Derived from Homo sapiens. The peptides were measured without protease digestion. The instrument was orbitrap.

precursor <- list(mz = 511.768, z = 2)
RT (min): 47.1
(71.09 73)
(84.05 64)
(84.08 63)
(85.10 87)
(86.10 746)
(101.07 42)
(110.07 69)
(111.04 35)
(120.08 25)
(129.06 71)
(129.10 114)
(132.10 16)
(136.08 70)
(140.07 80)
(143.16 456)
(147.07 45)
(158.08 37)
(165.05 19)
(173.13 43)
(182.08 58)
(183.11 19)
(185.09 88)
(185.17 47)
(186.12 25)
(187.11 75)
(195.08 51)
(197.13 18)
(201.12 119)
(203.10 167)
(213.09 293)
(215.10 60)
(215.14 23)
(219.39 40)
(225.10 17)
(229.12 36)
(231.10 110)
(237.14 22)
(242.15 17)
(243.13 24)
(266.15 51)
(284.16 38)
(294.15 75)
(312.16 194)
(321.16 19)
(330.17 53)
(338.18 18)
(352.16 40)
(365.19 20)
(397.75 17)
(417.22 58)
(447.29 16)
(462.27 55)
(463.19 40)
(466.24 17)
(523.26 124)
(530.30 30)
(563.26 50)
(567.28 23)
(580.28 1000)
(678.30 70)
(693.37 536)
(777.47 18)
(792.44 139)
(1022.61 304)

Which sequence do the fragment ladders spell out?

For precursor m/z 511.768 and charge 2+: neutral mass 1021.521 Da.

y series, read from the C-terminus, starting from water plus a proton (19.018):
y1 182.08: +163.06 = Y
y2 338.18: +156.10 = R
y3 466.24: +128.06 = Q
y4 523.26: +57.02 = G
y5 580.28: +57.02 = G
y6 693.37: +113.09 = L/I
y7 792.44: +99.07 = V
The last y ion falls 230.09 short of MH+, which corresponds to maybe E + T; order not shown

With a proton (1.007) as the starting point, the b ladder from the N-terminus reads:
b2 231.10: +230.09 = maybe E + T, or M + V; order not shown
b3 330.17: +99.07 = V

Result: (230.09 Da)VLGGQRY, incomplete where a mass is shown. L stands for leucine or isoleucine, which have the same mass.

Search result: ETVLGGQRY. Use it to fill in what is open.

230.09 = ET (calculated 230.090)
Total: 1021.519 Da calculated, 1021.521 Da from the precursor.

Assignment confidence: secure, 99%
Peaks accounted for: immonium E-H2O (84.05) | immonium L/I (86.10) | immonium Q (101.07) | immonium Y (136.08) | int TV-CO (173.13) | y1+ (182.08) | int TV-H2O (183.11) | int TV (201.12) | a2+ (203.10) | b2-H2O+ (213.09) | b2+ (231.10) | b3-H2O+ (312.16) | y2-NH3+ (321.16) | b3+ (330.17) | y2+ (338.18) | y3+ (466.24) | y4+ (523.26) | y5-NH3+ (563.26) | y5+ (580.28) | y6+ (693.37) | y7+ (792.44)